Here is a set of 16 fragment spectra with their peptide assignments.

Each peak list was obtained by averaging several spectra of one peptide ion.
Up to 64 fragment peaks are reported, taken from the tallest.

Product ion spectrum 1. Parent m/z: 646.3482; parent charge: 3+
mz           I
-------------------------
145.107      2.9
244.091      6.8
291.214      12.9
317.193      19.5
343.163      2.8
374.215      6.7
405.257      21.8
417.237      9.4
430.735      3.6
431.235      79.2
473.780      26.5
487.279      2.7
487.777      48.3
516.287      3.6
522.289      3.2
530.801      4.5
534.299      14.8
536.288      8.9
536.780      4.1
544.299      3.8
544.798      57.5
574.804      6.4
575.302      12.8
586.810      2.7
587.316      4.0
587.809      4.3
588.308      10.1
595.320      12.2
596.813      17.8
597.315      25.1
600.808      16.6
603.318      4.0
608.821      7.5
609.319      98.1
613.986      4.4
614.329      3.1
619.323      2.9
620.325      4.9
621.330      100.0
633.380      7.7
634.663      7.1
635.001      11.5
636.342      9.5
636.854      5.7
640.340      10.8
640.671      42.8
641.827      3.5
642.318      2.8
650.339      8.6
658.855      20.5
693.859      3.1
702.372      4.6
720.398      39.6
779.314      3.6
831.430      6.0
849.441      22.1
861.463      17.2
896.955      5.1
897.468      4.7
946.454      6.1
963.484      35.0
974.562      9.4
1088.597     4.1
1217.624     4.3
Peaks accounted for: 291.214: y1; 405.257: y2; 534.299: y3; 621.330: y4; 720.398: y5; 849.441: y6; 963.484: y7; 633.380: b3; 317.193: b3++; 374.215: b4++; 861.463: b5; 431.235: b5++; 487.777: b6++; 1088.597: b7; 544.798: b7++; 1217.624: b8; 609.319: b8++; 658.855: b9++; 702.372: b10++; 516.287: y3-H2O; 603.318: y4-H2O; 831.430: y6-H2O; 946.454: y7-NH3; 536.288: b7-NH3++; 600.808: b8-NH3++; 650.339: b9-NH3++; 693.859: b10-NH3++; 640.340: p-H2O+++; 640.671: p-NH3+++; 244.091: int NE; 343.163: int NEV; 145.107: tag ion; 536.780: b7-NH3++ iso1
Peptide: [+144.1021]-K[+144.1021]TDNNLNEVSENK[+144.1021] [near certain, 99%]

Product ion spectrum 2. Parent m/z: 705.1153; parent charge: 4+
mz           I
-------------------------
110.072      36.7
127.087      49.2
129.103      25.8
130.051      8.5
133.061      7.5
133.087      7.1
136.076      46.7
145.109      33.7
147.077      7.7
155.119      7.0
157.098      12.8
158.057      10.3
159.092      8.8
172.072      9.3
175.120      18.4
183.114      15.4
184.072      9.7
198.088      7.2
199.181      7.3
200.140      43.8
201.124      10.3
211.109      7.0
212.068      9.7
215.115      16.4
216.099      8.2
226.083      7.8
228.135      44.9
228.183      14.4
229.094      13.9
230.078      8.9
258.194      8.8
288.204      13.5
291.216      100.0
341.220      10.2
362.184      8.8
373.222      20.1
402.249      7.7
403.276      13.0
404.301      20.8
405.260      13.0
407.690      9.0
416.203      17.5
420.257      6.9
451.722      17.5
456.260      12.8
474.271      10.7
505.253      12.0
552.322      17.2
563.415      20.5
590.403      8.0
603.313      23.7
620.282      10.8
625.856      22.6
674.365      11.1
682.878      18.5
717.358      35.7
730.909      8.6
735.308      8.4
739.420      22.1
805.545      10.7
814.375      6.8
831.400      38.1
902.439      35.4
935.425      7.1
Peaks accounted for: 291.216: y1; 563.415: y2; 805.545: y4; 403.276: y4++; 258.194: b1; 373.222: b2; 474.271: b3; 603.313: b4; 717.358: b5; 831.400: b6; 902.439: b7; 552.322: y7-H3PO4++; 625.856: y8-H3PO4++; 682.878: y9-H3PO4++; 739.420: y10-H3PO4++; 456.260: b3-H2O; 814.375: b6-NH3; 341.220: int INI; 145.109: tag ion
Peptide: [+144.1021]-IDTENNAINILNFS[+79.9663]NDLEK[+144.1021]K[+144.1021] [near certain, 99%]

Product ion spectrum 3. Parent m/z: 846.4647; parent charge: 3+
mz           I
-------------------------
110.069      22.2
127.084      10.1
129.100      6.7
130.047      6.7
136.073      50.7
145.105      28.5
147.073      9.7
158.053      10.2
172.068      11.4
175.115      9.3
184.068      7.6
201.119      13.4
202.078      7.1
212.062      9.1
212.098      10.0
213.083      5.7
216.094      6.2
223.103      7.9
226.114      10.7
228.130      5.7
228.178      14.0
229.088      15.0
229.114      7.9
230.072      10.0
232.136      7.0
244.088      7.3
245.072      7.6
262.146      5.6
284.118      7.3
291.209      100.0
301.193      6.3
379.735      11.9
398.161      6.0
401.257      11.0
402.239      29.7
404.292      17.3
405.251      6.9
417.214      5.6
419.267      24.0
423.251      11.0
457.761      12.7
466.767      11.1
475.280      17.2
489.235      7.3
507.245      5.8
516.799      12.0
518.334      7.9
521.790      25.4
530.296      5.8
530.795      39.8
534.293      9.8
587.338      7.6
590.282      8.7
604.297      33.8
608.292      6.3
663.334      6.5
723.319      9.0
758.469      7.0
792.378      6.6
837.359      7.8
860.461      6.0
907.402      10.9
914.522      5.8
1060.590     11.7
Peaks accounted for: 291.209: y1; 404.292: y2; 518.334: y3; 860.461: y6; 758.469: b4; 379.735: b4++; 423.251: b5++; 466.767: b6++; 1060.590: b7; 530.795: b7++; 587.338: b8++; 914.522: b6-H2O; 457.761: b6-H2O++; 521.790: b7-H2O++; 136.073: imm Y; 145.105: tag ion
Peptide: [+144.1021]-K[+144.1021]NINSSQIINNYNNNNIK[+144.1021] [near certain, 99%]

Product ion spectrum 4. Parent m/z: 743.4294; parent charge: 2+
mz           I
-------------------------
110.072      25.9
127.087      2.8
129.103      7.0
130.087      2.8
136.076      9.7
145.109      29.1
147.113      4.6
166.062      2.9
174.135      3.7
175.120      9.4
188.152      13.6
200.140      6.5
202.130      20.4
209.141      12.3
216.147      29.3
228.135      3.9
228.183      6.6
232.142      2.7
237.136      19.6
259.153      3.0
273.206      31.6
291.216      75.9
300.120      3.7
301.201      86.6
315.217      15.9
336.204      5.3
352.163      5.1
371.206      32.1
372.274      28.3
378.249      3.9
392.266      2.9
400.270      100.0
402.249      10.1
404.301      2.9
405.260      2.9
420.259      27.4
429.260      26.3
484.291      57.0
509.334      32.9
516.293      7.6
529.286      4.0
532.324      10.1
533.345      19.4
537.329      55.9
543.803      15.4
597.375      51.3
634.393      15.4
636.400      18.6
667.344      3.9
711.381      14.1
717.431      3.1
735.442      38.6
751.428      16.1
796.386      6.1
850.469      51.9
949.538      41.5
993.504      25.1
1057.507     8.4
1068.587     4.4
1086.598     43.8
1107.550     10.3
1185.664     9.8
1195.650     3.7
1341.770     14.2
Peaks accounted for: 291.216: y1; 420.259: y2; 533.345: y3; 634.393: y4; 735.442: y5; 850.469: y6; 949.538: y7; 1086.598: y8; 543.803: y8++; 1185.664: y9; 202.130: b1; 301.201: b2; 400.270: b3; 537.329: b4; 636.400: b5; 751.428: b6; 1195.650: b10; 402.249: y2-H2O; 717.431: y5-H2O; 1068.587: y8-H2O; 174.135: a1; 273.206: a2; 372.274: a3; 509.334: a4; 209.141: int VH-CO; 237.136: int VH; 336.204: int VVH; 352.163: int HVD; 110.072: imm H; 145.109: tag ion
Peptide: [+144.1021]-GVVHVDTTLEK[+144.1021] [near certain, 99%]
Protein match: Serine-repeat antigen protein 5 (SERA5, Q9TY95)
Taxon: Plasmodium falciparum

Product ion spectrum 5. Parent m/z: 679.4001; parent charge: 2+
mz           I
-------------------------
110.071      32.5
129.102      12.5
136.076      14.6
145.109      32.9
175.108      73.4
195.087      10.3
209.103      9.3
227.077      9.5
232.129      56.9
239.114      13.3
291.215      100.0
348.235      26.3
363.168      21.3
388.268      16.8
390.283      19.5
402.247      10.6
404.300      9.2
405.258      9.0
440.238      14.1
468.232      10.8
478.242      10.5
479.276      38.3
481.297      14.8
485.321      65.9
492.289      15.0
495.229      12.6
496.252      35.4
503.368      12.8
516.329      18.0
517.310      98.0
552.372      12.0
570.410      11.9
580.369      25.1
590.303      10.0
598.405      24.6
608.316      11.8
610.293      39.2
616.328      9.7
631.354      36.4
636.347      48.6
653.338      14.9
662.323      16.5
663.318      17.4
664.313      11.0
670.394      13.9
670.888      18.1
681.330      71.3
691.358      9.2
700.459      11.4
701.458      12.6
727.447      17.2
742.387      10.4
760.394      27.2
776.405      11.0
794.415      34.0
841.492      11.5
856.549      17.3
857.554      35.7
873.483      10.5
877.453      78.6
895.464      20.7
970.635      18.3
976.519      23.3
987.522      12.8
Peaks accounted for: 291.215: y1; 517.310: y3; 631.354: y4; 760.394: y5; 873.483: y6; 987.522: y7; 485.321: b3; 598.405: b4; 727.447: b5; 841.492: b6; 402.247: y2-H2O; 742.387: y5-H2O; 570.410: a4; 670.394: p-H2O++; 670.888: p-NH3++; 145.109: tag ion
Peptide: [+144.1021]-LLNIENPEK[+144.1021] [near certain, 99%]

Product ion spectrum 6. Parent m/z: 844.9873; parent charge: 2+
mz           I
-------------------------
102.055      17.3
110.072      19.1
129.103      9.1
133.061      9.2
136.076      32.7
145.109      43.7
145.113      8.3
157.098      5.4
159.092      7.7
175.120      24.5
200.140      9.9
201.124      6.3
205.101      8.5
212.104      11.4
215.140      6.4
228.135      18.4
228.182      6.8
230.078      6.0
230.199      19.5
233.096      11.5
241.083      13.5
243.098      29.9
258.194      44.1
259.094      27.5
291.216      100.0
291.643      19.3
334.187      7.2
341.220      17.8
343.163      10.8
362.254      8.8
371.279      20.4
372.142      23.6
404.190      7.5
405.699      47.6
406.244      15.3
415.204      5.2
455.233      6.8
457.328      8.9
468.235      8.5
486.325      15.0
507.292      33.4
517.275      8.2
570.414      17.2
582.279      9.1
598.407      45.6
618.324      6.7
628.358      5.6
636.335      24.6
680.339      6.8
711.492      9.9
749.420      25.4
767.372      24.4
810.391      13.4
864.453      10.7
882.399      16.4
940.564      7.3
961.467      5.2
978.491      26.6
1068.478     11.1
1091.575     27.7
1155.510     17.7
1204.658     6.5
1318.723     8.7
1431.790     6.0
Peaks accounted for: 291.216: y1; 406.244: y2; 507.292: y3; 636.335: y4; 749.420: y5; 864.453: y6; 978.491: y7; 1091.575: y8; 1204.658: y9; 1431.790: y11; 258.194: b1; 371.279: b2; 598.407: b4; 711.492: b5; 940.564: b7; 618.324: y4-H2O; 961.467: y7-NH3; 230.199: a1; 457.328: a3; 570.414: a4; 200.140: int IN-CO; 228.135: int IN; 230.078: int ND; 341.220: int INI; 343.163: int IND; 102.055: imm E; 145.109: tag ion
Peptide: [+144.1021]-LINIINDIETDK[+144.1021] [near certain, 99%]

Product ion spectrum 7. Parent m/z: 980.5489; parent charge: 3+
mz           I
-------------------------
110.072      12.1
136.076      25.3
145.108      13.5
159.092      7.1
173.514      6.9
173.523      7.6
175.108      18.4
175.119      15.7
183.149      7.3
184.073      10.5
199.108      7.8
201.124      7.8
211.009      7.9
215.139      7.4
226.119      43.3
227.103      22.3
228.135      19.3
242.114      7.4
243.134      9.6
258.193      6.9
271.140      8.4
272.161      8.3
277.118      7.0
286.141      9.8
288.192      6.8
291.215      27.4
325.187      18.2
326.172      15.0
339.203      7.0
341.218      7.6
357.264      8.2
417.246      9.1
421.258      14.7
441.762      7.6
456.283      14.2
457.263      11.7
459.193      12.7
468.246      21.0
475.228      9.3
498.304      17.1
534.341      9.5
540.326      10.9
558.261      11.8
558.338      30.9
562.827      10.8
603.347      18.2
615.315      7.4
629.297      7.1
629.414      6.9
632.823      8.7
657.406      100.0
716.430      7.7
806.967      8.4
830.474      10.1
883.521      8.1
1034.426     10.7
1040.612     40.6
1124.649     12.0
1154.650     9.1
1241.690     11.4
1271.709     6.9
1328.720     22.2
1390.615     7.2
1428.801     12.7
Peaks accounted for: 175.119: y1; 417.246: y3; 603.347: y5; 716.430: y6; 830.474: y7; 1040.612: y9; 1154.650: y10; 1241.690: y11; 1328.720: y12; 258.193: b1; 357.264: b2; 558.338: b4; 657.406: b5; 1124.649: b9; 1271.709: b10; 498.304: y4-H2O; 540.326: b4-H2O; 629.414: a5; 325.187: int VPQ; 339.203: int PQL; 341.218: int LNL; 468.246: int PQLE; 615.315: int PQLEF; 145.108: tag ion
Peptide: [+144.1021]-IVSNVPQLEFLNLSSNPLNLSVLER [near certain, 99%]

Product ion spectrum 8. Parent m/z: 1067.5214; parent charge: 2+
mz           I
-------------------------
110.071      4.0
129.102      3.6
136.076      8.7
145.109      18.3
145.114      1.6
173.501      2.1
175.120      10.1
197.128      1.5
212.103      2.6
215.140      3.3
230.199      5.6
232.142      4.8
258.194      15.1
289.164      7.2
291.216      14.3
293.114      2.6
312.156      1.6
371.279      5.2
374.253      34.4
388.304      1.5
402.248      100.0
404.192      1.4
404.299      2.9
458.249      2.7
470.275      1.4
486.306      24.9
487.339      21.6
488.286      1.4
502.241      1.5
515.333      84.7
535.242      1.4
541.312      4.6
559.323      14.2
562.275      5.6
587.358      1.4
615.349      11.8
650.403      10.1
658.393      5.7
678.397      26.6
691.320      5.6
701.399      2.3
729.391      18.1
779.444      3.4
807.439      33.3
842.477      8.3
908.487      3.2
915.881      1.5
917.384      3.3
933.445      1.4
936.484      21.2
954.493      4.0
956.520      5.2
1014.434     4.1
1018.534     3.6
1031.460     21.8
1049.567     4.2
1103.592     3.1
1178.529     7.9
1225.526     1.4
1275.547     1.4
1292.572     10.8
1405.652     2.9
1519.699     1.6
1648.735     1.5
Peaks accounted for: 175.120: y1; 562.275: y4; 691.320: y5; 1031.460: y8; 1178.529: y9; 1292.572: y10; 1405.652: y11; 1519.699: y12; 1648.735: y13; 258.194: b1; 371.279: b2; 486.306: b3; 615.349: b4; 729.391: b5; 842.477: b6; 956.520: b7; 1103.592: b8; 917.384: y7-NH3; 1014.434: y8-NH3; 1275.547: y10-NH3; 230.199: a1; 587.358: a4; 701.399: a5; 145.109: tag ion
Peptide: [+144.1021]-IIDENLNFPNEENC[+57.0215]IR [near certain, 99%]

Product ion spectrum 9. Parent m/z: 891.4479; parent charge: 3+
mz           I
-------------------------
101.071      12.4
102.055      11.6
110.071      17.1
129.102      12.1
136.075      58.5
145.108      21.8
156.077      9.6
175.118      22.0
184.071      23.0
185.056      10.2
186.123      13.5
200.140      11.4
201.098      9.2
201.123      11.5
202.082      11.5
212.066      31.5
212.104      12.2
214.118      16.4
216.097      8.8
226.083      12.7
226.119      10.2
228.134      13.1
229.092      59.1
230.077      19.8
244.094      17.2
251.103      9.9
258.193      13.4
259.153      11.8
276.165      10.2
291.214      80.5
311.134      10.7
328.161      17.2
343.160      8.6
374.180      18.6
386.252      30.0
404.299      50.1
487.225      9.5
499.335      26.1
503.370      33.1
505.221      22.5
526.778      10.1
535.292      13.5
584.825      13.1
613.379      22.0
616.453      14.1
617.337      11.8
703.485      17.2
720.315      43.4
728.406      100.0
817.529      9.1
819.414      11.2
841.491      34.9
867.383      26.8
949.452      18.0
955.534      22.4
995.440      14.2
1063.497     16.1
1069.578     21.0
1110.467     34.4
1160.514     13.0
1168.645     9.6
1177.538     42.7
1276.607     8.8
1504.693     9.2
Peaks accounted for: 175.118: y1; 276.165: y2; 617.337: y5; 949.452: y8; 1063.497: y9; 1177.538: y10; 1276.607: y11; 1504.693: y13; 258.193: b1; 386.252: b2; 499.335: b3; 613.379: b4; 728.406: b5; 841.491: b6; 955.534: b7; 1069.578: b8; 1168.645: b9; 487.225: y4-NH3; 1160.514: y10-NH3; 328.161: int NNV; 343.160: int LND; 101.071: imm Q; 145.108: tag ion
Peptide: [+144.1021]-LQLNDINNVNNVNNMNSINNTR [near certain, 99%]

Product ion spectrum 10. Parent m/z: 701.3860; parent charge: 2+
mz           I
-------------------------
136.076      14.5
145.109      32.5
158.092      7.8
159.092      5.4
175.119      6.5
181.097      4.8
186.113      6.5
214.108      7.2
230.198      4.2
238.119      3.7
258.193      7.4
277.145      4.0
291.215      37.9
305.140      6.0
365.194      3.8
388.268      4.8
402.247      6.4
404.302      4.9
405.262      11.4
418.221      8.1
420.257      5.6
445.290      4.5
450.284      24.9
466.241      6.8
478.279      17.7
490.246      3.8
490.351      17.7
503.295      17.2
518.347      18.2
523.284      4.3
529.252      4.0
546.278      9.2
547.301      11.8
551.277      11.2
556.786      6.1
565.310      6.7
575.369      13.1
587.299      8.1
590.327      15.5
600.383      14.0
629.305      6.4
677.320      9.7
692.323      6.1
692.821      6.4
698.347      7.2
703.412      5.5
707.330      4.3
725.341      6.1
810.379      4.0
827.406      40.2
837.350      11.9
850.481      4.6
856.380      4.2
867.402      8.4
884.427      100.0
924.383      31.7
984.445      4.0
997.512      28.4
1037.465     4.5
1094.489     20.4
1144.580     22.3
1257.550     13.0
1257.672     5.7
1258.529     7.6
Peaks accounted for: 175.119: y1; 466.241: y3; 629.305: y4; 827.406: y6; 884.427: y7; 997.512: y8; 1144.580: y9; 258.193: b1; 405.262: b2; 518.347: b3; 575.369: b4; 158.092: y1-NH3; 810.379: y6-NH3; 867.402: y7-NH3; 230.198: a1; 490.351: a3; 136.076: imm Y; 145.109: tag ion
Peptide: [+144.1021]-IFIGPTYYQR [near certain, 99%]

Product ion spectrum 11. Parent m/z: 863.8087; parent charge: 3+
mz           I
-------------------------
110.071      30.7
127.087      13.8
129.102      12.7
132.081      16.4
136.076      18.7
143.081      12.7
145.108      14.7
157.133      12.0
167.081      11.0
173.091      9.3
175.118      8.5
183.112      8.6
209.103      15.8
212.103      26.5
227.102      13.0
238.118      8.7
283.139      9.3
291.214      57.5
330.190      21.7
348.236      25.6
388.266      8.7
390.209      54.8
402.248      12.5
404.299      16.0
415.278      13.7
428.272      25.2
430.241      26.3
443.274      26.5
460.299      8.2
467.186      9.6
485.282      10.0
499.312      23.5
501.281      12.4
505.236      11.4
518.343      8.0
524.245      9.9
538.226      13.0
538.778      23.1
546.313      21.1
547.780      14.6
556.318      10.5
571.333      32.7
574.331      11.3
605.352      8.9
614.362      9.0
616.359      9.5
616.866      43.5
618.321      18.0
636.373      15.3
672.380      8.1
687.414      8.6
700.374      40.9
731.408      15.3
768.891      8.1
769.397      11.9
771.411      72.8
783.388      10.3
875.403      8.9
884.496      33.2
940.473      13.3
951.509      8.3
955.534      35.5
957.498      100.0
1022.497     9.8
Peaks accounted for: 175.118: y1; 390.209: y3; 505.236: y4; 618.321: y5; 731.408: y6; 957.498: y8; 547.780: y9++; 330.190: b2; 443.274: b3; 571.333: b4; 700.374: b5; 771.411: b6; 884.496: b7; 955.534: b8; 940.473: y8-NH3; 538.778: y9-H2O++; 415.278: a3; 672.380: a5; 227.102: int PE; 110.071: imm H; 145.108: tag ion
Peptide: [+144.1021]-GQIQEAIALINSLHPELLDTNR [near certain, 99%]

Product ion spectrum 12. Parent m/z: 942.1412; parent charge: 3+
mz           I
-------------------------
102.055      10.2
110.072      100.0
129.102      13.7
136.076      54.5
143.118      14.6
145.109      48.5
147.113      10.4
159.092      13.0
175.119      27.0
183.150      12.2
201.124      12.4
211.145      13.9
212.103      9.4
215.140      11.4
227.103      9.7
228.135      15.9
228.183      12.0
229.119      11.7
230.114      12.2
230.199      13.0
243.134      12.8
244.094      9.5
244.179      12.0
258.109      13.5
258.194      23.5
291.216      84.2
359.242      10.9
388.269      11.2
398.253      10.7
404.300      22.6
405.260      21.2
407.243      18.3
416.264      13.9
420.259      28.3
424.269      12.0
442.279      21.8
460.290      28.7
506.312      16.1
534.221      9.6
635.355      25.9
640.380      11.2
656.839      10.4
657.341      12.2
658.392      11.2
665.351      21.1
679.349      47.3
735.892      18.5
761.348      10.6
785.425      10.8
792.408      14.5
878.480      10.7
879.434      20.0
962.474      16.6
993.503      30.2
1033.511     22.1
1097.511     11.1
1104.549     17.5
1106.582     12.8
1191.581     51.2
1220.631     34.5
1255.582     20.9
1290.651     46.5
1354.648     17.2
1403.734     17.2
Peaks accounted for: 175.119: y1; 792.408: y7; 879.434: y8; 1097.511: y10; 1255.582: y12; 1354.648: y13; 258.194: b1; 359.242: b2; 460.290: b3; 658.392: b5; 878.480: b7; 993.503: b8; 1106.582: b9; 1220.631: b10; 679.349: b11++; 735.892: b12++; 785.425: b13++; 962.474: y9-CH4SO; 1033.511: y10-CH4SO; 1104.549: y11-CH4SO; 1191.581: y12-CH4SO; 1290.651: y13-CH4SO; 1403.734: y14-CH4SO; 442.279: b3-H2O; 640.380: b5-H2O; 230.199: a1; 201.124: int VT; 212.103: int SAA-H2O; 228.135: int LN; 229.119: int DL; 230.114: int SAA; 534.221: int PTYGD; 110.072: imm H; 136.076: imm Y; 145.109: tag ion
Peptide: [+144.1021]-LTTPTYGDLNHLVSAAM[+15.9949]SGVTC[+57.0215]SLR [near certain, 99%]
Protein match: Tubulin beta chain (PF10_0084, Q7KQL5)
Taxon: Plasmodium falciparum

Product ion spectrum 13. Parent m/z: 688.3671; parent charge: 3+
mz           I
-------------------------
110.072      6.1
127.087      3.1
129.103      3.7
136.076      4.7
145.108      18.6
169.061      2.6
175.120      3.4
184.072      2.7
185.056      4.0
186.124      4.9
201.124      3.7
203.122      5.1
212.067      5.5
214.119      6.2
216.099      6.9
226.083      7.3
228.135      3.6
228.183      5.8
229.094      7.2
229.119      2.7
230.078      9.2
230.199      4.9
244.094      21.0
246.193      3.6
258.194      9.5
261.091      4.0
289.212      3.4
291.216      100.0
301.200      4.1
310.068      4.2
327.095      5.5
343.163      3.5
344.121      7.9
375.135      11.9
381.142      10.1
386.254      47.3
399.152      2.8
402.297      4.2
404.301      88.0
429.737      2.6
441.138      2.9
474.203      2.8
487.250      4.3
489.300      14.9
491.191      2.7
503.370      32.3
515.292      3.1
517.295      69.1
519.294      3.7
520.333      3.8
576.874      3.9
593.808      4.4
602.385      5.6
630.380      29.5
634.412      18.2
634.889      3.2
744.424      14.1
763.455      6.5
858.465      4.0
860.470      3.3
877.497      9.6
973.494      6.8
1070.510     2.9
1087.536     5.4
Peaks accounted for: 291.216: y1; 404.301: y2; 503.370: y3; 634.412: y4; 763.455: y5; 877.497: y6; 258.194: b1; 386.254: b2; 517.295: b3; 630.380: b4; 744.424: b5; 858.465: b6; 973.494: b7; 1087.536: b8; 860.470: y6-NH3; 1070.510: b8-NH3; 230.199: a1; 489.300: a3; 602.385: a4; 186.124: int NV-CO; 214.119: int NV; 216.099: int NE-CO; 226.083: int NE-H2O; 228.135: int IN; 229.094: int NN; 230.078: int ND; 244.094: int NE; 261.091: int EM; 343.163: int VNE; 344.121: int NND; 375.135: int NEM; 474.203: int VNEM; 145.108: tag ion
Peptide: [+144.1021]-LQMINNDNVNEMVLK[+144.1021] [near certain, 99%]

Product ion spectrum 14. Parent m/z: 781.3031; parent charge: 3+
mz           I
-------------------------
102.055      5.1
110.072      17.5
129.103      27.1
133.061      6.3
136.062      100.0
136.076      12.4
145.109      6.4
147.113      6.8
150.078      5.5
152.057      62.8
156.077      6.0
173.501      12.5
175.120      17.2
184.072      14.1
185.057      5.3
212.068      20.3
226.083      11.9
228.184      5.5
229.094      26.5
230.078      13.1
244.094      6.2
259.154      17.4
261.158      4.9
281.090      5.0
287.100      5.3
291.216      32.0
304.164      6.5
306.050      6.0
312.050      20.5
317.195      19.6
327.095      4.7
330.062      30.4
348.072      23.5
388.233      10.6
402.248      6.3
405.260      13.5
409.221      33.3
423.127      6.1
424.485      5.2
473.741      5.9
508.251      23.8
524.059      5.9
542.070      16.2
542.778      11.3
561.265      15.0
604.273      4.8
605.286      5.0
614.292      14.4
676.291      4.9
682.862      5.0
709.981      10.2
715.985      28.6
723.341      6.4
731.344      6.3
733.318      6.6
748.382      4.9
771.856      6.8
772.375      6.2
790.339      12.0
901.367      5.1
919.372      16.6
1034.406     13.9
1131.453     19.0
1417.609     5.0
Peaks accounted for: 175.120: y1; 304.164: y2; 561.265: y4; 676.291: y5; 790.339: y6; 919.372: y7; 1034.406: y8; 1131.453: y9; 317.195: b3++; 901.367: y7-H2O; 409.221: b5-H3PO4++; 473.741: b6-H3PO4++; 102.055: imm E; 145.109: tag ion
Peptide: [+144.1021]-K[+144.1021]TDS[+79.9663]DES[+79.9663]PDENDQEER [very likely, 95%]

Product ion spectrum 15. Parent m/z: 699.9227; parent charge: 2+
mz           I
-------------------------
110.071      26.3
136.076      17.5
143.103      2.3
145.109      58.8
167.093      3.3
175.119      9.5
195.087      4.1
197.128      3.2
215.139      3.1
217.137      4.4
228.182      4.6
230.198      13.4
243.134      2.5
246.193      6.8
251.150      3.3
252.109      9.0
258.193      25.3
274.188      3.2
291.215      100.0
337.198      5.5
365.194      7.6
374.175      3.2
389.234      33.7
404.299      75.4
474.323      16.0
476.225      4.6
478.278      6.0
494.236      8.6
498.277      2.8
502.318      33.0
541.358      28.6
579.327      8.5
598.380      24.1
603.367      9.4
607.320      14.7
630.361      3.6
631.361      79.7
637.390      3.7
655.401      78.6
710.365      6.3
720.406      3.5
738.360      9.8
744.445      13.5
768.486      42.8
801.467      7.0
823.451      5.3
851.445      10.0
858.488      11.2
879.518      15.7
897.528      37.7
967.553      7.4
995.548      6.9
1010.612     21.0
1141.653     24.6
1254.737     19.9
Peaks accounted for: 291.215: y1; 404.299: y2; 541.358: y3; 598.380: y4; 655.401: y5; 768.486: y6; 897.528: y7; 1010.612: y8; 1141.653: y9; 258.193: b1; 389.234: b2; 502.318: b3; 631.361: b4; 744.445: b5; 801.467: b6; 858.488: b7; 995.548: b8; 498.277: b8++; 274.188: y1-NH3; 879.518: y7-H2O; 230.198: a1; 474.323: a3; 603.367: a4; 967.553: a8; 167.093: int GH-CO; 195.087: int GH; 215.139: int IE-CO; 243.134: int IE; 251.150: int HI; 252.109: int GGH; 365.194: int IGGH; 374.175: int MIE; 110.071: imm H; 145.109: tag ion
Peptide: [+144.1021]-IMIEIGGHIK[+144.1021] [near certain, 99%]

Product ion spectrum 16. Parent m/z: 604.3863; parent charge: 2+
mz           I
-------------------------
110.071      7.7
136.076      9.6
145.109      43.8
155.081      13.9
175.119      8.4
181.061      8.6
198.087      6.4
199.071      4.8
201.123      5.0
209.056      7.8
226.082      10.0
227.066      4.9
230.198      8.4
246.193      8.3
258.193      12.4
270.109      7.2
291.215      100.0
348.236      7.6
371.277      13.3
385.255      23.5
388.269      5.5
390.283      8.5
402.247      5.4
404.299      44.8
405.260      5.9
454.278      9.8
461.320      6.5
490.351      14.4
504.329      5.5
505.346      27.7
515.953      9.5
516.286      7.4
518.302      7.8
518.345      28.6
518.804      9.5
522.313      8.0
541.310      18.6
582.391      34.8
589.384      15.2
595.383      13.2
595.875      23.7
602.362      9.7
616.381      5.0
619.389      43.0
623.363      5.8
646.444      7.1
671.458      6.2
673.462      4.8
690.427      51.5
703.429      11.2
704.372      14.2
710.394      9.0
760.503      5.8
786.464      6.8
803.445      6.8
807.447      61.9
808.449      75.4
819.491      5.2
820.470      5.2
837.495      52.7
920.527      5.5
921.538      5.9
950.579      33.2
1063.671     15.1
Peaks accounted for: 291.215: y1; 404.299: y2; 505.346: y3; 619.389: y4; 690.427: y5; 837.495: y6; 950.579: y7; 258.193: b1; 371.277: b2; 518.345: b3; 589.384: b4; 703.429: b5; 602.362: y4-NH3; 819.491: y6-H2O; 820.470: y6-NH3; 786.464: b6-H2O; 230.198: a1; 490.351: a3; 595.383: p-H2O++; 595.875: p-NH3++; 145.109: tag ion
Peptide: [+144.1021]-IIFANTIK[+144.1021] [near certain, 99%]

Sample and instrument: The material is from Plasmodium falciparum. Fragment ions were generated by HCD.